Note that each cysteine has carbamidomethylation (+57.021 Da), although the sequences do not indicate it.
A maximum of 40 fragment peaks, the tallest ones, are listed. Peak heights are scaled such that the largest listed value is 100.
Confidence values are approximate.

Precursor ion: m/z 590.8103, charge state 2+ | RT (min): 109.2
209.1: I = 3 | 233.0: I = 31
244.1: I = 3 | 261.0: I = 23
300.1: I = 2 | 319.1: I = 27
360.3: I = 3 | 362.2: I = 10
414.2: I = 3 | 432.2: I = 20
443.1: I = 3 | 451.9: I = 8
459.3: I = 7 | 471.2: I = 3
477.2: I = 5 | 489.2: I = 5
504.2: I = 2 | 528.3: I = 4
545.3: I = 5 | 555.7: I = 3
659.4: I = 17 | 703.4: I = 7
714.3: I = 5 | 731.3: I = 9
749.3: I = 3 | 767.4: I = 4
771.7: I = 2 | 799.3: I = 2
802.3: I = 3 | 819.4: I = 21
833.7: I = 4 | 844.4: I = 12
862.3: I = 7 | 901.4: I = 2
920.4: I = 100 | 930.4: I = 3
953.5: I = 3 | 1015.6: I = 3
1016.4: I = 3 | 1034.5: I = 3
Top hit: FLTCNIIGDK
Assignment confidence: 99%
PTMs: only the fixed ones | Share of listed intensity explained: 80% | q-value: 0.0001 | Order not fixed by the main ion series: F1-L2, G8-D9
Fragment assignments: y3+ at 319.1 | y4+ at 432.2 | y5+ at 545.3 | y6+ at 659.4 | y7+ at 819.4 | y8+ at 920.4 | b2+ at 261.0 | b3+ at 362.2 | b6+ at 749.3 | b7+ at 862.3 | b9+ at 1034.5 | y4-H2O+ at 414.2 | y5-NH3+ at 528.3 | y7-NH3+ at 802.3 | y9-H2O+ at 1015.6 | b4-H2O+ at 504.2 | b6-H2O+ at 731.3 | b7-H2O+ at 844.4 | b8-H2O+ at 901.4 | a2+ at 233.0

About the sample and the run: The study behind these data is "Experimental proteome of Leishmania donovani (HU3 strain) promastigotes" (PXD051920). Species of origin: Leishmania donovani. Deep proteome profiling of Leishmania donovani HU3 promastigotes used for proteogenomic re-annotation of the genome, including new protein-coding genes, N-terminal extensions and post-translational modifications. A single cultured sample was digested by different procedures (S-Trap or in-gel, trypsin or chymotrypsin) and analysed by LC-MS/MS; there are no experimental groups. Mid-log promastigotes lysed in SDS/urea buffer; S-Trap trypsin digestion or short-run SDS-PAGE in-gel digestion with trypsin or chymotrypsin; C18 desalting; nanoLC (180 min gradient, C18) on LTQ-Orbitrap Velos Pro, top-20 DDA with dynamic exclusion. Experimental condition: strain: HU3; material: promastigote cells; time: mid-logarithmic growth phase; medium: RPMI with 10% fetal bovine serum and hemin. Proteins were proteolysed with trypsin. Instrument = LTQ Orbitrap Velos. MS2 resolution: low (0.5 m/z tolerance).